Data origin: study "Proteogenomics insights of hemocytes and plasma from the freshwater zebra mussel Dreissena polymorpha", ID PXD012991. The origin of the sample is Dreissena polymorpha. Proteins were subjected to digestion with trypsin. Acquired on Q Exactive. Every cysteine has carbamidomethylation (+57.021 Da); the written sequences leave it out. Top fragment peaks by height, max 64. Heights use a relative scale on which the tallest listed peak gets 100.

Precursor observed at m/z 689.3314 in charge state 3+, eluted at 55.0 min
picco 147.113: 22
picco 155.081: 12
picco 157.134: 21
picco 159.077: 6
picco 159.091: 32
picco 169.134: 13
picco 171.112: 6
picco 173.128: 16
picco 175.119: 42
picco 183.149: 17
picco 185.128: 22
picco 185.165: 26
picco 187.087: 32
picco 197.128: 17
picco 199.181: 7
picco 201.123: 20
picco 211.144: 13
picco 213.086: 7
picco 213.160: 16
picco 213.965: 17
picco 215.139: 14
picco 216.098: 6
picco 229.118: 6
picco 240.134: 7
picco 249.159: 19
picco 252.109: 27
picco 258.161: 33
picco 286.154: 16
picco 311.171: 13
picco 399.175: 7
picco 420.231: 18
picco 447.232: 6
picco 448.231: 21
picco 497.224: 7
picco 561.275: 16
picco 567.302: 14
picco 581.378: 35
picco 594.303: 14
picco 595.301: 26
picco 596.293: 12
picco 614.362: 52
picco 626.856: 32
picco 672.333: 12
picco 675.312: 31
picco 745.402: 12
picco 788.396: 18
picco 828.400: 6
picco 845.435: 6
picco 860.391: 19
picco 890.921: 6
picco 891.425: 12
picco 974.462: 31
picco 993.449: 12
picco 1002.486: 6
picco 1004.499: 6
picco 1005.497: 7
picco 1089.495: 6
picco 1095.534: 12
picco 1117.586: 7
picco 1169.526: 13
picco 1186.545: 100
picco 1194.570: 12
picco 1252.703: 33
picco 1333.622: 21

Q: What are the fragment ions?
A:
175.119  y1
447.232  y4
561.275  y5
675.312  y6
788.396  y7
974.462  y9
1089.495  y10
1186.545  y11
1333.622  y12
890.921  y16(2+)
286.154  b2
1169.526  y11-NH3
258.161  a2
311.171  internal PVN
399.175  internal NHF
448.231  internal PVNH
595.301  internal PVNHF
159.091  imm(W)
891.425  y16(2+) isotope

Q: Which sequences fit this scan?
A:
  VWPVNHFPDGEINNASNR: confident, 99%